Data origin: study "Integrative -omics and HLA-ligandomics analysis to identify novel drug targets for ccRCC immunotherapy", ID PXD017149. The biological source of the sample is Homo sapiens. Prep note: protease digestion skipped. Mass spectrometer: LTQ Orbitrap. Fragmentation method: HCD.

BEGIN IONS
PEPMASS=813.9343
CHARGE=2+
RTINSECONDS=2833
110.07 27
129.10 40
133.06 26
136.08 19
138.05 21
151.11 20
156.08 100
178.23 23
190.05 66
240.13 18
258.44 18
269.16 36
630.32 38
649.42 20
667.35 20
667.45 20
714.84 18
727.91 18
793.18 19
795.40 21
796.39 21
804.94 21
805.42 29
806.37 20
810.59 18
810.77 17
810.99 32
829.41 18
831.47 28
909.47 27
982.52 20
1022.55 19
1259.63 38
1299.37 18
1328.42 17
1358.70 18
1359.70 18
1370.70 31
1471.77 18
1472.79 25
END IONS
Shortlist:
1. KQGYQLIEGNQVLH [near certain, 99%]
Chemical formula: C72H115N21O22
Error: +0.9 ppm
Cleavages seen: 8 of 13
From protein: Complement C1r subcomponent (C1R, P00736)
Position in protein: 339-352
Species: Homo sapiens
Assignments:
m/z 110.07: immonium H
m/z 136.08: immonium Y
m/z 156.08: y1
m/z 240.13: b2-17
m/z 269.16: y2
m/z 630.32: b11^2
m/z 667.35: y6
m/z 796.39: y7
m/z 805.42: prec-17^2
m/z 831.47: b7
m/z 909.47: y8
m/z 1022.55: y9
m/z 1259.63: b11
m/z 1358.70: b12
m/z 1359.70: b12 M+1
m/z 1370.70: y12
m/z 1471.77: b13
m/z 1472.79: b13 M+1